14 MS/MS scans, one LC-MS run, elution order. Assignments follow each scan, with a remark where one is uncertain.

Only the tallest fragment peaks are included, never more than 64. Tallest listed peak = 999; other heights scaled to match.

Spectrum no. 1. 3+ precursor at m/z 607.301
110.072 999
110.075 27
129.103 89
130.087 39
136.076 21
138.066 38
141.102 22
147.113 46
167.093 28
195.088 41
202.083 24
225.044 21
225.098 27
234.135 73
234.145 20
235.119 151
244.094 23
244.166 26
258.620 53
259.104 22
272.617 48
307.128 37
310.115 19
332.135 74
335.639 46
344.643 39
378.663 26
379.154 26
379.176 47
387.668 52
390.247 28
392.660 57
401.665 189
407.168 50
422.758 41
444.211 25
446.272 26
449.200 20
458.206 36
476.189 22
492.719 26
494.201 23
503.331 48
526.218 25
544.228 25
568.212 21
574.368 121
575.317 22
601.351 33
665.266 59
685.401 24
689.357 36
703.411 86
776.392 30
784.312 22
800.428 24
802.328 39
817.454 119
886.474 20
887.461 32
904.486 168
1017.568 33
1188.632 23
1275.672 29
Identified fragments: y1+ (147.113); y2+ (234.145); y3+ (390.247); y4+ (503.331); y5+ (574.368); y6+ (703.411); y7+ (817.454); y8+ (904.486); y9+ (1017.568); y11+ (1188.632); y12+ (1275.672); b2+ (235.119); b4+ (407.168); b5+ (544.228); b5++ (272.617); b7++ (344.643); b8+ (802.328); b8++ (401.665); b9++ (458.206); y1-H2O+ (129.103); y1-NH3+ (130.087); y6-H2O+ (685.401); y7-NH3+ (800.428); y8-H2O+ (886.474); y8-NH3+ (887.461); b3-H2O+ (332.135); b5-H2O+ (526.218); b6-H2O++ (307.128); b7-H2O++ (335.639); b8-H2O+ (784.312); b8-H2O++ (392.660); b9-H2O++ (449.200); b10-H2O++ (492.719); a4+ (379.176); int(GH-CO) (167.093); int(GH) (195.088); int(SN) (202.083); int(HS) (225.098); int(NE) (244.094); int(SGN) (259.104); int(DGH) (310.115); int(LSNE) (444.211); int(PDGHS) (494.201); imm. H (110.072)
Suggested sequence: HPDGHSGNLSNEALRSK with an M+1 precursor (prob. 99%)
Modified residues: none
Organism: Mus musculus
Observed mass: 1818.881 Da (M+1 peak)

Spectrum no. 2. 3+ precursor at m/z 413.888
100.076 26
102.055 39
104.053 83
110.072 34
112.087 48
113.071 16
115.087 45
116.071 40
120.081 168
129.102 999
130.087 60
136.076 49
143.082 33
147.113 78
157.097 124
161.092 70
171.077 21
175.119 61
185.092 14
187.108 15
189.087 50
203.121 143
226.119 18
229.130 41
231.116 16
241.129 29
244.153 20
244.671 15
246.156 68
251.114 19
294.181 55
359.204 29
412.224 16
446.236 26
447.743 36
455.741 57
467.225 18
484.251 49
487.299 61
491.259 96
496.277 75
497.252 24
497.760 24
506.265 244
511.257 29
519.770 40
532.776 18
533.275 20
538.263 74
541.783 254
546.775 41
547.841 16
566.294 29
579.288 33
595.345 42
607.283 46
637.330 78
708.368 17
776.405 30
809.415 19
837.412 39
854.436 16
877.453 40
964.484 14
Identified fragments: y2+ (246.156); y4+ (538.263); y5+ (637.330); y7++ (447.743); y8++ (491.259); y9++ (541.783); b2+ (157.097); b9++ (497.252); y2-NH3+ (229.130); y6-NH3+ (776.405); y7-NH3+ (877.453); y8-NH3+ (964.484); y9-H2O++ (532.776); y9-NH3++ (533.275); b10-H2O++ (566.294); a2+ (129.102); int(TS-CO) (161.092); int(TS-H2O) (171.077); int(TS) (189.087); int(TSTR) (446.236); imm. E (102.055); imm. R-NH3 (112.087); imm. Y (136.076)
Suggested sequence: GVTSTRVYERA with an M+1 precursor (prob. 99%)
Modified residues: none
Organism: Mus musculus
Observed mass: 1238.642 Da (M+1 peak)

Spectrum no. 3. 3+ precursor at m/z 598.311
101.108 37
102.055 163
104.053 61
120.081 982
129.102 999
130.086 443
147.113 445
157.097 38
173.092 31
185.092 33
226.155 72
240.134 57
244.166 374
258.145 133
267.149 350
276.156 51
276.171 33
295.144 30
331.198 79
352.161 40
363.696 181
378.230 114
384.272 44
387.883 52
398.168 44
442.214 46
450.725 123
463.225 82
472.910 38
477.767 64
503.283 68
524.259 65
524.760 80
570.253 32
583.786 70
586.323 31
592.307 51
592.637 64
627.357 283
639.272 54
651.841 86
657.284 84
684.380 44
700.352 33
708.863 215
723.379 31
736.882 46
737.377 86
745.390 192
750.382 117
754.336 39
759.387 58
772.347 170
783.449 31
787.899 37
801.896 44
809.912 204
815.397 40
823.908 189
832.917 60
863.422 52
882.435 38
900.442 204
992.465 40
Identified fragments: y1+ (147.113); y2+ (276.156); b2+ (258.145); b11++ (524.259); y1-H2O+ (129.102); y1-NH3+ (130.086); b2-H2O+ (240.134); b7-H2O+ (657.284); a1+ (101.108); imm. E (102.055); b11++ isotope (524.760)
Suggested sequence: KEGSDGTLATSKTAPAEK with an M+2 precursor (prob. 30%)
Observed mass: 1791.911 Da (M+2 peak)

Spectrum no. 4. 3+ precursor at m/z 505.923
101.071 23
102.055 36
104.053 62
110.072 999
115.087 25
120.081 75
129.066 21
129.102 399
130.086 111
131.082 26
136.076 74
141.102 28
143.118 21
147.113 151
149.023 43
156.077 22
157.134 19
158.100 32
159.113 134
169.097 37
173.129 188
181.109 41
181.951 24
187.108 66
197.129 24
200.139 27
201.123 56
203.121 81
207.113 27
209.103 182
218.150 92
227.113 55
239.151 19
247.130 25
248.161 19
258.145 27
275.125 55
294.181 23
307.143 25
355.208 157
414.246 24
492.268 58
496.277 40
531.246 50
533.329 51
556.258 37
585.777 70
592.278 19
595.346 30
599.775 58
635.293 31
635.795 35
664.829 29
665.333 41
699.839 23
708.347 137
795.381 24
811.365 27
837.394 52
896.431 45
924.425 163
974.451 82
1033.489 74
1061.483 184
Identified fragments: y1+ (147.113); y2+ (218.150); y3+ (355.208); y4+ (492.268); y11++ (664.829); y12++ (708.347); b2+ (187.108); b3+ (258.145); y1-H2O+ (129.102); y1-NH3+ (130.086); y2-H2O+ (200.139); y2-NH3+ (201.123); y12-NH3++ (699.839); b2-H2O+ (169.097); a2+ (159.113); int(HA-CO) (181.109); int(HA) (209.103); int(HH-CO) (247.130); int(HH) (275.125); int(SAVR) (414.246); imm. E (102.055); imm. M (104.053); imm. H (110.072); imm. Y (136.076); y11++ isotope (665.333)
Suggested sequence: VSAVRSYMEHHAK with an M+1 precursor (prob. 99%)
Modified residues: none
Organism: Mus musculus
Observed mass: 1514.747 Da (M+1 peak)

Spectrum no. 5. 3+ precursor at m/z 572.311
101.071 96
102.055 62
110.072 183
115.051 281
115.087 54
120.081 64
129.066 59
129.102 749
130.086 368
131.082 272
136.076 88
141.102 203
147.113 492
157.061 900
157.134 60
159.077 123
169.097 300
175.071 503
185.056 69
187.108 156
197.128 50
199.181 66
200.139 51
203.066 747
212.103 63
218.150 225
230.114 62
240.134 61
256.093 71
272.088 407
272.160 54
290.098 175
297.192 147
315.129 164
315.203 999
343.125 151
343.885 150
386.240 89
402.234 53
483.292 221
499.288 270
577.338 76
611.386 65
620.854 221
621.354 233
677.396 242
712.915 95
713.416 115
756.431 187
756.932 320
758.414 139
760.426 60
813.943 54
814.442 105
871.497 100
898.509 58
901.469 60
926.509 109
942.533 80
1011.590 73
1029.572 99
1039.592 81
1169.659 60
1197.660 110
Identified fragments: y1+ (147.113); y2+ (218.150); y3+ (315.203); y4+ (386.240); y5+ (483.292); y6+ (611.386); y11++ (577.338); y12++ (620.854); y13++ (677.396); y14++ (712.915); y15++ (756.431); y16++ (813.943); b2+ (203.066); b3+ (290.098); y1-H2O+ (129.102); y1-NH3+ (130.086); y2-H2O+ (200.139); y3-H2O+ (297.192); b2-H2O+ (185.056); b3-H2O+ (272.088); b4-H2O+ (343.125); a2+ (175.071); int(SA-CO) (131.082); int(PA-CO) (141.102); int(SA) (159.077); int(PA) (169.097); int(VS) (187.108); int(APA) (240.134); int(SAL) (272.160); imm. E (102.055); y12++ isotope (621.354); y14++ isotope (713.416); y15++ isotope (756.932); y16++ isotope (814.442)
Suggested sequence: SDSALSARVSEKPAPAK with an M+1 precursor (prob. 99%)
Modified residues: none
Organism: Mus musculus
Observed mass: 1713.911 Da (M+1 peak)

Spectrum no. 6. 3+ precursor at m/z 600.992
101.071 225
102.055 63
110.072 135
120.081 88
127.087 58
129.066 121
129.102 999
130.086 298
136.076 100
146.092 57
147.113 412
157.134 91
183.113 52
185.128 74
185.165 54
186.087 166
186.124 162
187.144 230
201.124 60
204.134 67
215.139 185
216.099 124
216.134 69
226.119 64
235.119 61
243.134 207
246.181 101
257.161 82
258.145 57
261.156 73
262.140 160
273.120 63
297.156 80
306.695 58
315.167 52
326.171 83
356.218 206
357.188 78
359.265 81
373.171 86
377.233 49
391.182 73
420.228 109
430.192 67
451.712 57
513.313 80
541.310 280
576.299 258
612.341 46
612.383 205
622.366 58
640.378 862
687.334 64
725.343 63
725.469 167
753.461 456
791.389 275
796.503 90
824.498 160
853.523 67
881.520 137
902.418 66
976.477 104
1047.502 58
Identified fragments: y1+ (147.113); y2+ (262.140); y3+ (391.182); y5+ (576.299); y7+ (791.389); y9+ (976.477); y10+ (1047.502); b3+ (357.188); b5+ (541.310); b6+ (640.378); b7+ (753.461); b7++ (377.233); b8+ (824.498); b9+ (881.520); y1-H2O+ (129.102); y1-NH3+ (130.086); y3-H2O+ (373.171); y6-NH3+ (687.334); y8-NH3+ (902.418); y8-NH3++ (451.712); b6-H2O+ (622.366); a1+ (102.055); a5+ (513.313); a6+ (612.383); a7+ (725.469); a8+ (796.503); a9+ (853.523); int(AG) (129.066); int(AL-CO) (157.134); int(AL) (185.128); int(GQ) (186.087); int(GK) (186.124); int(QS) (216.099); int(KE) (258.145); int(GQS) (273.120); int(GKE-H2O) (297.156); int(GKE) (315.167); int(GKED) (430.192); imm. Q (101.071)
Suggested sequence: EARALVLAGQSQGKEDK with an M+1 precursor (prob. 99%)
Modified residues: none
Organism: Mus musculus
Observed mass: 1799.954 Da (M+1 peak)

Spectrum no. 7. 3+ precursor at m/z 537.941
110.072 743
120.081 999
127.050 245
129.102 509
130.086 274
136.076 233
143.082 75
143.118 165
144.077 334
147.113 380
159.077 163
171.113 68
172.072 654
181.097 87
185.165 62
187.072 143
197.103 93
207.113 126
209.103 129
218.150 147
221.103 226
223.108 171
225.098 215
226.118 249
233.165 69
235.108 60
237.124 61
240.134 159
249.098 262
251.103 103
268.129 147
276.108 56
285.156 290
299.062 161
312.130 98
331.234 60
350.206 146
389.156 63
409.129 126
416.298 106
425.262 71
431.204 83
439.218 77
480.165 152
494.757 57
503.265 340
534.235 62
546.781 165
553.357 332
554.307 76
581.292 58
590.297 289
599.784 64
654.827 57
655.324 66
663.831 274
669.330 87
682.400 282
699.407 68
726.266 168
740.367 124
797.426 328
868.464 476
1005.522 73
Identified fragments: y1+ (147.113); y3+ (416.298); y4+ (553.357); y5+ (682.400); y6+ (797.426); y7+ (868.464); y8+ (1005.522); y8++ (503.265); y9++ (546.781); y10++ (590.297); y11++ (663.831); b2+ (172.072); b3+ (285.156); y1-H2O+ (129.102); y1-NH3+ (130.086); y10-H2O++ (581.292); y11-H2O++ (654.827); y11-NH3++ (655.324); y13-NH3++ (740.367); b3-NH3+ (268.129); a2+ (144.077); int(GL-CO) (143.118); int(AD-CO) (159.077); int(GL) (171.113); int(AD) (187.072); int(SH-CO) (197.103); int(FS-CO) (207.113); int(HA) (209.103); int(SH) (225.098); int(FS) (235.108); int(SSH) (312.130); imm. H (110.072); imm. F (120.081)
Suggested sequence: NGLFSSHADEHRLK with an M+1 precursor (prob. 99%)
Modified residues: none
Organism: Mus musculus
Observed mass: 1610.801 Da (M+1 peak)

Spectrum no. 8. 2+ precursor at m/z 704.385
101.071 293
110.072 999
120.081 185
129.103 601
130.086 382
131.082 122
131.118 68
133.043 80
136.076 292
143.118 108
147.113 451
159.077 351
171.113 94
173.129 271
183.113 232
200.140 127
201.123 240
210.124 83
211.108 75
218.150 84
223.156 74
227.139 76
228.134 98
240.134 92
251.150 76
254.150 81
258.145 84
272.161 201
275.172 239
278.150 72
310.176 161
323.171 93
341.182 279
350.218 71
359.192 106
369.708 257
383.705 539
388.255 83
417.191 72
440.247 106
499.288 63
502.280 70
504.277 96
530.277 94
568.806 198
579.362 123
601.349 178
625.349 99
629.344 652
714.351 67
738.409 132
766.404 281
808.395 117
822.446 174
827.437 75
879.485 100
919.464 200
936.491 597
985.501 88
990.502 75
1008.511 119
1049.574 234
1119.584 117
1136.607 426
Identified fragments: y1+ (147.113); y2+ (310.176); y4+ (579.362); y6+ (822.446); y7+ (936.491); y8+ (1049.574); y9+ (1136.607); y9++ (568.806); y10++ (625.349); b2+ (159.077); b3+ (272.161); b4+ (359.192); b9+ (985.501); y1-H2O+ (129.103); y1-NH3+ (130.086); y7-NH3+ (919.464); y9-NH3+ (1119.584); b3-H2O+ (254.150); b4-H2O+ (341.182); a2+ (131.082); int(GLS-H2O) (240.134); int(GLS) (258.145); imm. Y (136.076)
Suggested sequence: TGLSLNNERLYK (prob. 99%)
Modified residues: none
Organism: Mus musculus
Observed mass: 1406.755 Da

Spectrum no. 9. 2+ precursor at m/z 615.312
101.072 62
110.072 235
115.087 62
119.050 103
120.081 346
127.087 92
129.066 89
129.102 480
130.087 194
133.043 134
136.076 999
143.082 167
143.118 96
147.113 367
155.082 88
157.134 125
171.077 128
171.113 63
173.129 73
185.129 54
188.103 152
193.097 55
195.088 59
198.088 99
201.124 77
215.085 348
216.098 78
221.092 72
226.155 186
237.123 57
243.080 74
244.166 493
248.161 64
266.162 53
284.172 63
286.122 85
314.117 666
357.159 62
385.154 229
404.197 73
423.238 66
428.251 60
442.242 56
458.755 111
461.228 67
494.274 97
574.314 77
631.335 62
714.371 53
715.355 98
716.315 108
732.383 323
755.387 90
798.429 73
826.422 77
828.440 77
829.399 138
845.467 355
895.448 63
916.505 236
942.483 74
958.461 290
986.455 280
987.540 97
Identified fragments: y1+ (147.113); y2+ (244.166); y3+ (404.197); y5+ (631.335); y6+ (732.383); y7+ (845.467); y7++ (423.238); y8+ (916.505); y8++ (458.755); y9+ (987.540); y9++ (494.274); b2+ (243.080); b3+ (314.117); b4+ (385.154); b7+ (755.387); b8+ (826.422); b9+ (986.455); y1-H2O+ (129.102); y1-NH3+ (130.087); y2-H2O+ (226.155); y6-H2O+ (714.371); y6-NH3+ (715.355); y7-NH3+ (828.440); a2+ (215.085); a3+ (286.122); a4+ (357.159); a8+ (798.429); a9+ (958.461); int(AA-CO) (115.087); int(AA) (143.082); int(VA-CO) (143.118); int(AL-CO) (157.134); int(VA) (171.113); int(AL) (185.129); imm. C(cam) (133.043)
Suggested sequence: C(pyrocam)VAALTRAC(cam)PK (prob. 75%)
Observed mass: 1228.609 Da

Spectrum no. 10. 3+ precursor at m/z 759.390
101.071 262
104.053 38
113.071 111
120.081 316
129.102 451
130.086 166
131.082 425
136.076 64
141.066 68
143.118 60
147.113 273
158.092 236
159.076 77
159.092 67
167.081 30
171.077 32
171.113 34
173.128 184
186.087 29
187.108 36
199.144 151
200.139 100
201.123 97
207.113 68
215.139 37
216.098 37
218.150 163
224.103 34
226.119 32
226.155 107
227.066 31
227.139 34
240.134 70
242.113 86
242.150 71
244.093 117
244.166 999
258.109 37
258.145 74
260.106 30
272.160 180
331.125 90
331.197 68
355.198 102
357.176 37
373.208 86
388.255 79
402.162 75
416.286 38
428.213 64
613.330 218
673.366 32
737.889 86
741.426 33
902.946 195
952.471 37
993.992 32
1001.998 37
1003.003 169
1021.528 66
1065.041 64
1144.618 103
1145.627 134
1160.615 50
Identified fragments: y1+ (147.113); y2+ (218.150); y4+ (388.255); y13++ (673.366); y14++ (737.889); y17++ (902.946); y19++ (1003.003); b1+ (159.076); b2+ (272.160); b3+ (373.208); y1-H2O+ (129.102); y1-NH3+ (130.086); y2-H2O+ (200.139); y2-NH3+ (201.123); y19-H2O++ (993.992); b3-H2O+ (355.198); a1+ (131.082); a2+ (244.166); int(GL-CO) (143.118); int(QG-CO) (158.092); int(GL) (171.113); int(QG) (186.087); int(VS) (187.108); int(IT) (215.139); int(SQ) (216.098); int(GLA) (242.150); int(QD) (244.093); int(MQ) (260.106); int(SQD) (331.125); imm. Q (101.071); imm. M (104.053)
Suggested sequence: (cam)-TITVSQDEGVRPSTTMQGLAK (prob. 35%)
Observed mass: 2275.148 Da

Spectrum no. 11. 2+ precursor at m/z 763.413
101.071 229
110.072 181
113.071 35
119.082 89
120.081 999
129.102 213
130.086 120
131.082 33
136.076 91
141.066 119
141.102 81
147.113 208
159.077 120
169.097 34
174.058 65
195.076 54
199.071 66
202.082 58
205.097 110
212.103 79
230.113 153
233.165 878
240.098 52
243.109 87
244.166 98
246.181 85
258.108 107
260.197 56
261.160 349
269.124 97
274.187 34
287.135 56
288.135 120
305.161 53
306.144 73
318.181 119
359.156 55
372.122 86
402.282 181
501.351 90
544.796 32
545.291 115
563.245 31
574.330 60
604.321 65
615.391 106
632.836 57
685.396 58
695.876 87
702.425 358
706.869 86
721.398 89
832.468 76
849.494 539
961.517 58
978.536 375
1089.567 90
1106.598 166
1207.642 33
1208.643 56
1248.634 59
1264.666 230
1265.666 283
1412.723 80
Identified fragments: y1+ (147.113); y2+ (246.181); y3+ (402.282); y4+ (501.351); y5+ (615.391); y6+ (702.425); y7+ (849.494); y8+ (978.536); y9+ (1106.598); y10+ (1207.642); y10++ (604.321); y11+ (1264.666); y11++ (632.836); b2+ (261.160); b3+ (318.181); y1-H2O+ (129.102); y1-NH3+ (130.086); y6-NH3+ (685.396); y7-NH3+ (832.468); y8-NH3+ (961.517); y9-NH3+ (1089.567); y9-H2O++ (544.796); y9-NH3++ (545.291); a2+ (233.165); int(GT-CO) (131.082); int(GT-H2O) (141.066); int(GT) (159.077); int(SN) (202.082); int(FG) (205.097); int(TQ-H2O) (212.103); int(TQ) (230.113); int(QE-H2O) (240.098); int(QE) (258.108); int(GTQ-H2O) (269.124); int(GTQ) (287.135); int(FGT-H2O) (288.135); int(FGT) (306.144); int(TQE) (359.156); imm. Q (101.071); imm. F (120.081); y10+ isotope (1208.643); y11+ isotope (1265.666)
Suggested sequence: IFGTQEFSNVRVK with an M+1 precursor (prob. 99%)
Modified residues: none
Organism: Mus musculus
Observed mass: 1524.811 Da (M+1 peak)

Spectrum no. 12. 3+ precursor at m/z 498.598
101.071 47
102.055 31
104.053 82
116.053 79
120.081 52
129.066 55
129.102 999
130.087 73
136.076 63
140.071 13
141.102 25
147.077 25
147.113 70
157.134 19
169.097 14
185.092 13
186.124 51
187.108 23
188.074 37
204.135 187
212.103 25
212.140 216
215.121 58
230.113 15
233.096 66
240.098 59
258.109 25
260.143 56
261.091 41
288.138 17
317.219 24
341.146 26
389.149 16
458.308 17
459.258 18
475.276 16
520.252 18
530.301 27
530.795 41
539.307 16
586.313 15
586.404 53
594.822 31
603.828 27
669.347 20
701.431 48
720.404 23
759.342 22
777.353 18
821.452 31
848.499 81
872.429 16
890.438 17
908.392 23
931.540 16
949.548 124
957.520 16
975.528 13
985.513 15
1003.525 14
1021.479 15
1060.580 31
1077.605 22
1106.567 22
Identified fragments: y1+ (147.113); y2+ (204.135); y3+ (317.219); y5+ (586.404); y6+ (701.431); y7+ (848.499); y8+ (949.548); y8++ (475.276); y9+ (1077.605); y9++ (539.307); y10++ (603.828); y11++ (669.347); b2+ (288.138); y1-NH3+ (130.087); y2-H2O+ (186.124); y2-NH3+ (187.108); y8-H2O+ (931.540); y9-NH3+ (1060.580); y9-H2O++ (530.301); y9-NH3++ (530.795); y10-H2O++ (594.822); a1+ (129.102); a2+ (260.143); int(QT-H2O) (212.103); int(QT) (230.113); int(ME-CO) (233.096); int(EQ-H2O) (240.098); int(EQ) (258.109); int(ME) (261.091); int(MEQ) (389.149); int(TFDR) (520.252); imm. Q (101.071); imm. E (102.055); imm. M (104.053); imm. F (120.081)
Suggested sequence: (cam)-VMEQTFDRLIGK (prob. 85%)
Modified residues: carbamidomethylation on the N-terminus
Organism: Mus musculus
Observed mass: 1492.772 Da

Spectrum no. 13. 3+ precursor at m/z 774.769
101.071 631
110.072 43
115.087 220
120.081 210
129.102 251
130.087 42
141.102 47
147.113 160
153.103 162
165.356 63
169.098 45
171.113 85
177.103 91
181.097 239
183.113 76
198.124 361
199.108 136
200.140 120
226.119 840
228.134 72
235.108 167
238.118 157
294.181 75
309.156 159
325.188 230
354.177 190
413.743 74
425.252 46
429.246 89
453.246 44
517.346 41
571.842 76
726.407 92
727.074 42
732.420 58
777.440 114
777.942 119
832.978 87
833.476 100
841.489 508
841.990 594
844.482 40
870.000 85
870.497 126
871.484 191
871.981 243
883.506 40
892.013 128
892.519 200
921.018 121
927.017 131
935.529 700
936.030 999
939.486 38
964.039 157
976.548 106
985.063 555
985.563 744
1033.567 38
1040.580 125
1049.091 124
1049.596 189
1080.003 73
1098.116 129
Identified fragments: none made
Suggested sequence: no reliable match
Observed mass: 2321.285 Da

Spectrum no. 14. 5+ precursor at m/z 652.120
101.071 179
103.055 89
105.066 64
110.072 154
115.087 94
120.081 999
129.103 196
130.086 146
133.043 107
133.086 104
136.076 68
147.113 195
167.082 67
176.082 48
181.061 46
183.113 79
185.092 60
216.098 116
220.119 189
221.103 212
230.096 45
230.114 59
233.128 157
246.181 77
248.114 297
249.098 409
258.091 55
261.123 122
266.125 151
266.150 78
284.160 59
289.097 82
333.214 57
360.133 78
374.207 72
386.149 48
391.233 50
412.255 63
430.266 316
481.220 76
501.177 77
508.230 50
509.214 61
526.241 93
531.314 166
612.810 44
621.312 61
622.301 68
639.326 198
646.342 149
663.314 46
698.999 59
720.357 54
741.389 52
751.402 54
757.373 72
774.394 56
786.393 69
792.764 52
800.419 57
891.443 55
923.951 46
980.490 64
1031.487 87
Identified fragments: y1+ (147.113); y2+ (246.181); y3+ (333.214); y4+ (430.266); y5+ (531.314); y6+ (646.342); y7+ (774.394); y9+ (1031.487); y15++ (891.443); b2+ (266.125); b4+ (526.241); b5+ (639.326); b6+ (786.393); y1-H2O+ (129.103); y1-NH3+ (130.086); y4-H2O+ (412.255); y7-NH3+ (757.373); b2-H2O+ (248.114); b2-NH3+ (249.098); b4-H2O+ (508.230); b4-NH3+ (509.214); b5-H2O+ (621.312); b5-NH3+ (622.301); a1+ (101.071); int(PS-H2O) (167.082); int(PS) (185.092); int(SQ) (216.098); int(PC(cam)-CO) (230.096); int(PY-CO) (233.128); int(PC(cam)) (258.091); int(PY) (261.123); int(PSV-H2O) (266.150); int(PSV) (284.160); int(QC(cam)) (289.097); int(C(cam)QA) (360.133); int(PYL) (374.207); int(PC(cam)Q) (386.149); int(PC(cam)QD) (501.177); imm. H (110.072); imm. F (120.081); imm. C(cam) (133.043); imm. Y (136.076)
Suggested sequence: QHPYLFSQC(cam)QAIHC(cam)RAILPC(cam)QDTPSVK with an M+2 precursor (prob. 98%)
Modified residues: carbamidomethylation on C9, carbamidomethylation on C14 and carbamidomethylation on C20
Organism: Mus musculus
Observed mass: 3255.564 Da (M+2 peak)

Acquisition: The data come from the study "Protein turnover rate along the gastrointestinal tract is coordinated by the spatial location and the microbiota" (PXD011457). Sample species: Mus musculus. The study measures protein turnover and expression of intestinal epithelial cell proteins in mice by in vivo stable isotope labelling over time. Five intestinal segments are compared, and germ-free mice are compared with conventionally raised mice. Sample conditions: fraction: SAX fraction pH 11. Peptides were generated by digestion with trypsin. Fragmentation type: HCD.